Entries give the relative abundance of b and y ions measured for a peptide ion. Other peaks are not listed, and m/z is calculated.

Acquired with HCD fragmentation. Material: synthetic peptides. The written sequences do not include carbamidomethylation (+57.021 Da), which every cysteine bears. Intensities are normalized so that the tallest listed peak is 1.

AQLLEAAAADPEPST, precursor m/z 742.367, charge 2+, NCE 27
m/z:120.07 intensity:0.05 ann:y1
m/z:200.10 intensity:0.13 ann:b2
m/z:207.10 intensity:0.05 ann:y2
m/z:304.15 intensity:1.00 ann:y3
m/z:313.19 intensity:0.18 ann:b3
m/z:426.27 intensity:0.05 ann:b4
m/z:530.25 intensity:0.25 ann:y5
m/z:555.31 intensity:0.05 ann:b5
m/z:645.27 intensity:0.13 ann:y6
m/z:697.39 intensity:0.17 ann:b7
m/z:716.31 intensity:0.04 ann:y7
m/z:768.43 intensity:0.16 ann:b8
m/z:787.35 intensity:0.09 ann:y8
m/z:839.46 intensity:0.09 ann:b9
m/z:858.38 intensity:0.04 ann:y9
m/z:929.42 intensity:0.05 ann:y10
m/z:954.49 intensity:0.10 ann:b10
m/z:1180.58 intensity:0.06 ann:b12

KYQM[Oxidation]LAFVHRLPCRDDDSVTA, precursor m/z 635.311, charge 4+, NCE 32
m/z:191.10 intensity:1.00 ann:y2
m/z:284.13 intensity:0.05 ann:b4^2+
m/z:292.17 intensity:0.06 ann:b2
m/z:376.19 intensity:0.01 ann:b6^2+
m/z:420.22 intensity:0.05 ann:b3
m/z:567.26 intensity:0.06 ann:b4
m/z:606.32 intensity:0.03 ann:b14^3+
m/z:644.66 intensity:0.02 ann:b15^3+
m/z:645.84 intensity:0.02 ann:b10^2+
m/z:680.34 intensity:0.05 ann:b5
m/z:683.00 intensity:0.06 ann:b16^3+
m/z:702.38 intensity:0.02 ann:b11^2+
m/z:721.35 intensity:0.30 ann:b17^3+
m/z:750.36 intensity:0.59 ann:b18^3+
m/z:771.36 intensity:0.05 ann:y13^2+
m/z:783.38 intensity:0.36 ann:b19^3+
m/z:817.06 intensity:0.07 ann:b20^3+
m/z:820.89 intensity:0.05 ann:y14^2+
m/z:894.43 intensity:0.07 ann:y15^2+
m/z:898.45 intensity:0.02 ann:b7

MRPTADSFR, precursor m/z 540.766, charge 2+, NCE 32
m/z:175.12 intensity:0.25 ann:y1
m/z:288.15 intensity:0.41 ann:b2
m/z:322.19 intensity:0.03 ann:y2
m/z:336.66 intensity:0.01 ann:b6^2+
m/z:380.18 intensity:0.02 ann:b7^2+
m/z:397.20 intensity:0.23 ann:y7^2+
m/z:409.22 intensity:0.66 ann:y3
m/z:453.71 intensity:0.01 ann:b8^2+
m/z:475.25 intensity:0.05 ann:y8^2+
m/z:486.25 intensity:0.01 ann:b4
m/z:524.25 intensity:0.05 ann:y4
m/z:557.29 intensity:0.02 ann:b5
m/z:595.28 intensity:0.06 ann:y5
m/z:672.31 intensity:0.60 ann:b6
m/z:696.33 intensity:0.07 ann:y6
m/z:759.35 intensity:0.15 ann:b7
m/z:793.38 intensity:1.00 ann:y7
m/z:906.41 intensity:0.10 ann:b8

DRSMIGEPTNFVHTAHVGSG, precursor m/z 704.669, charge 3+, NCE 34
m/z:163.07 intensity:0.18 ann:y2
m/z:220.09 intensity:0.09 ann:y3
m/z:272.14 intensity:0.04 ann:b2
m/z:302.15 intensity:0.06 ann:b5^2+
m/z:319.16 intensity:0.08 ann:y4
m/z:330.66 intensity:0.02 ann:b6^2+
m/z:359.17 intensity:0.03 ann:b3
m/z:383.19 intensity:0.20 ann:y8^2+
m/z:395.18 intensity:0.05 ann:b7^2+
m/z:432.72 intensity:0.04 ann:y9^2+
m/z:443.71 intensity:0.03 ann:b8^2+
m/z:456.22 intensity:0.20 ann:y5
m/z:490.21 intensity:0.13 ann:b4
m/z:494.23 intensity:0.06 ann:b9^2+
m/z:506.25 intensity:0.02 ann:y10^2+
m/z:527.26 intensity:0.09 ann:y6
m/z:551.25 intensity:0.03 ann:b10^2+
m/z:563.28 intensity:0.03 ann:y11^2+
m/z:603.29 intensity:0.24 ann:b5
m/z:613.80 intensity:0.01 ann:y12^2+
m/z:624.79 intensity:0.13 ann:b11^2+
m/z:628.30 intensity:0.16 ann:y7
m/z:660.31 intensity:0.26 ann:b6
m/z:662.33 intensity:0.05 ann:y13^2+
m/z:674.32 intensity:0.08 ann:b12^2+
m/z:742.85 intensity:0.10 ann:b13^2+
m/z:765.36 intensity:0.29 ann:y8
m/z:789.36 intensity:1.00 ann:b7
m/z:793.38 intensity:0.13 ann:b14^2+
m/z:828.89 intensity:0.11 ann:b15^2+
m/z:864.43 intensity:0.11 ann:y9
m/z:897.42 intensity:0.08 ann:b16^2+
m/z:987.46 intensity:0.09 ann:b9
m/z:1011.50 intensity:0.03 ann:y10
m/z:1101.50 intensity:0.18 ann:b10
m/z:1125.54 intensity:0.03 ann:y11
m/z:1226.59 intensity:0.01 ann:y12
m/z:1248.57 intensity:0.06 ann:b11
m/z:1347.64 intensity:0.06 ann:b12

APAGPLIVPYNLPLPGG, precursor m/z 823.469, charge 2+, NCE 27
m/z:133.06 intensity:0.01 ann:y2
m/z:169.10 intensity:0.01 ann:b2
m/z:230.11 intensity:1.00 ann:y3
m/z:240.13 intensity:0.01 ann:b3
m/z:297.16 intensity:0.01 ann:b4
m/z:343.20 intensity:0.01 ann:y4
m/z:440.25 intensity:0.11 ann:y5
m/z:507.29 intensity:0.01 ann:b6
m/z:553.33 intensity:0.02 ann:y6
m/z:620.38 intensity:0.07 ann:b7
m/z:719.45 intensity:0.22 ann:b8
m/z:927.49 intensity:0.03 ann:y9
m/z:979.56 intensity:0.02 ann:b10
m/z:1026.56 intensity:0.01 ann:y10
m/z:1093.60 intensity:0.08 ann:b11
m/z:1206.69 intensity:0.15 ann:b12
m/z:1303.74 intensity:0.01 ann:b13
m/z:1416.82 intensity:0.14 ann:b14